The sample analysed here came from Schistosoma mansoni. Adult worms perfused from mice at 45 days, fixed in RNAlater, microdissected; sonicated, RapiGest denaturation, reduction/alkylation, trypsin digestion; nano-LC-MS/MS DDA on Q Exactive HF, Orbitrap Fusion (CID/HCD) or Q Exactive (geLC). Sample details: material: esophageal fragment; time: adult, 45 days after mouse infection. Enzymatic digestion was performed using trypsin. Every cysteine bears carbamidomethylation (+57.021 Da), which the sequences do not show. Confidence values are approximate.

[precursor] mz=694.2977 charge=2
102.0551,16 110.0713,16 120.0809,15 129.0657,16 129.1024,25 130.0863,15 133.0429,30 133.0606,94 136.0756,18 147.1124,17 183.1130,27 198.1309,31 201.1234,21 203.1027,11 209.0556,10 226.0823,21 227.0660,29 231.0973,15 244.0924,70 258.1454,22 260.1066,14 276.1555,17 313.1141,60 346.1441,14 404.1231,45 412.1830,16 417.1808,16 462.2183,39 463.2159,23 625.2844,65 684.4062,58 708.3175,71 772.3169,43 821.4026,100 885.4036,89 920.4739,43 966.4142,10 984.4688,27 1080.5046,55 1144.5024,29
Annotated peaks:
m/z 147.1124: y1+ +K
m/z 276.1555: y2+ +E
m/z 462.2183: y4+ +GE
m/z 625.2844: y5+ +Y
m/z 772.3169: y6+ +M(ox)
m/z 885.4036: y7+ +L
m/z 984.4688: y8+ +V
m/z 1144.5024: y9+ +C
m/z 244.0924: b2+ +DQ
m/z 404.1231: b3+ +C
m/z 129.1024: y1-H2O+
m/z 130.0863: y1-NH3+
m/z 258.1454: y2-H2O+
m/z 708.3175: y6-CH4SO+
m/z 821.4026: y7-CH4SO+
m/z 920.4739: y8-CH4SO+
m/z 1080.5046: y9-CH4SO+
m/z 226.0823: b2-H2O+
m/z 227.0660: b2-NH3+
m/z 260.1066: internal CV
m/z 102.0551: E immonium
m/z 133.0429: C(cam) immonium
m/z 136.0756: Y immonium
Candidate peptides:
1) DQCVLM(ox)YGEEK, confident, 99%
PTMs: oxidation on M6
Elemental formula: C57H90N14O22S2
Calculated mass: 1386.5796 Da
Precursor error: +0.9 ppm
Bond coverage: 8 of 10
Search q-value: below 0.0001
From protein: Cytochrome c oxidase copper chaperone (A0A5K4EZL7)
Precursor neutral mass: 1386.581 Da
Order not fixed by the main ion series: D1-Q2, G8-E9